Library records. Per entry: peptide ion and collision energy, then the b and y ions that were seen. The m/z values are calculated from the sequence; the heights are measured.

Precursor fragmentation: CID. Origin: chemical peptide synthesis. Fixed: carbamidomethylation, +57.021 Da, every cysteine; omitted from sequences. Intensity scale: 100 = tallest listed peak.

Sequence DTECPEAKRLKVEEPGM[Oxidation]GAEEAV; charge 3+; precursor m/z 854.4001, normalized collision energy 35
(346.124,2.00%) b3
(506.155,4.00%) b4
(544.245,1.00%) b9++
(664.835,6.00%) b11++
(681.316,1.00%) y13++
(714.369,5.00%) b12++
(722.303,3.00%) y7
(732.250,2.00%) b6
(737.858,5.00%) y14++
(779.324,15.00%) y8
(803.288,9.00%) b7
(815.909,100.00%) y15++
(843.412,25.00%) b14++
(876.377,13.00%) y9
(879.956,2.00%) y16++
(891.938,1.00%) b15++
(915.475,3.00%) y17++
(920.449,5.00%) b16++
(993.967,18.01%) b17++
(1005.419,4.00%) y10
(1022.477,6.00%) b18++
(1028.523,25.00%) y19++
(1057.996,27.00%) b19++
(1108.538,11.00%) y20++
(1122.517,28.00%) b20++
(1173.059,5.00%) y21++
(1187.038,30.00%) b21++
(1222.557,15.00%) b22++
(1223.583,8.00%) y22++
(1233.530,1.00%) y12

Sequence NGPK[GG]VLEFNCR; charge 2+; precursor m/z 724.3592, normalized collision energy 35
(269.124,1.00%) b3
(335.150,4.00%) y2
(449.193,18.01%) y3
(469.232,1.00%) y7++
(511.262,6.00%) b4
(557.288,1.00%) b9++
(590.301,18.99%) y8++
(596.261,34.01%) y4
(610.331,18.99%) b5
(638.827,100.00%) y9++
(667.338,56.98%) y10++
(838.388,64.01%) y6
(852.457,11.00%) b7
(937.456,25.00%) y7
(999.526,8.00%) b8
(1113.569,1.00%) b9
(1179.594,2.00%) y8
(1273.599,1.00%) b10

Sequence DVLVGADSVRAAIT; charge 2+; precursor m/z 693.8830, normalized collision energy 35
(215.103,2.00%) b2
(233.150,5.00%) y2
(328.187,4.00%) b3
(375.224,2.00%) y4
(427.255,7.00%) b4
(484.277,1.00%) b5
(506.775,4.00%) b10++
(530.293,2.00%) y11++
(531.325,10.00%) y5
(542.293,13.00%) b11++
(555.314,5.00%) b6
(577.812,100.00%) b12++
(586.835,7.00%) y12++
(630.393,6.00%) y6
(634.354,91.02%) b13++
(636.370,6.00%) y13++
(670.341,5.00%) b7
(717.425,2.00%) y7
(757.373,4.00%) b8
(832.452,5.00%) y8
(856.441,4.00%) b9
(903.489,4.00%) y9
(960.511,15.00%) y10
(1012.542,8.00%) b10
(1059.579,3.00%) y11
(1083.579,4.00%) b11
(1154.616,48.00%) b12
(1267.700,1.00%) b13